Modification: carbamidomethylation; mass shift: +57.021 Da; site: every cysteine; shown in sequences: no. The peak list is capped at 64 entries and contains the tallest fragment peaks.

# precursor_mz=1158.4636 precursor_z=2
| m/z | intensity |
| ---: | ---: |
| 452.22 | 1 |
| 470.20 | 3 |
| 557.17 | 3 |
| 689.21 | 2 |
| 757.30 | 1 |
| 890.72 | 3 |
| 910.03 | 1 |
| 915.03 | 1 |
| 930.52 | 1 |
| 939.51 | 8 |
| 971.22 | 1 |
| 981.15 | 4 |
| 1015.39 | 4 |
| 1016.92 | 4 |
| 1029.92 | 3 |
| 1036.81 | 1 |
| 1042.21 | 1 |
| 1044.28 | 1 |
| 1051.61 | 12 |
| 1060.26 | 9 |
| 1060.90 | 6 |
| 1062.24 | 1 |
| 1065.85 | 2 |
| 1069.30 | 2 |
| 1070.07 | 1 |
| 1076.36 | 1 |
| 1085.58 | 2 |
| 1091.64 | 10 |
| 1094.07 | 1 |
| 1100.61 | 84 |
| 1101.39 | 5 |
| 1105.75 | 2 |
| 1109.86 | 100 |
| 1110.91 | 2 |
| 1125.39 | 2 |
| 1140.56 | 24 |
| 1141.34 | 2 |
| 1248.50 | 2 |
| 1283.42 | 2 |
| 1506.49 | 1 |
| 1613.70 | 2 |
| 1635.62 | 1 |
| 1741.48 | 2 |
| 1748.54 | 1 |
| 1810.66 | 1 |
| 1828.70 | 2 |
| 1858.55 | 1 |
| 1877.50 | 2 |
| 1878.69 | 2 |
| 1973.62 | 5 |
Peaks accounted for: y4 = 470.20 | y5 = 557.17 | y7 = 757.30 | y9 = 1015.39 | y14 = 1613.70 | y16²⁺ = 939.51 | y17²⁺ = 1029.92 | y17-H3PO4²⁺ = 981.15 | b15-H3PO4 = 1748.54 | b15-H2O = 1828.70 | precursor-H3PO4²⁺ = 1109.86
Rank 1: EKT[+79.9663]PS[+79.9663]PKEEDEEAESPPEK, 0.99
PTMs: phosphorylation on T3 and phosphorylation on S5 | Theoretical neutral mass: 2314.9131 Da | Error: -0.2 ppm | Explained intensity: 39% | Bonds covered: 7 of 18 | Source protein: Nuclear ubiquitous casein and cyclin-dependent kinase substrate 1 (Nucks1, Q80XU3) | Protein positions: 200-218 | Protein's organism: Mus musculus | Order not shown by the fragments: E1-K2, P4-S5, P6-D10, A13-E14, P16-K19

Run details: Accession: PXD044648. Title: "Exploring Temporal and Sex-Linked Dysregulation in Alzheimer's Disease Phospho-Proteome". Organism: Mus musculus. The sample: material: hippocampus; time: 9 months of age; extract: TiO2-enriched phosphopeptides. The digestion used trypsin. Instrument: LTQ Orbitrap Elite; fragmentation: CID. Fragment masses are of low resolution, good to about 0.5 m/z.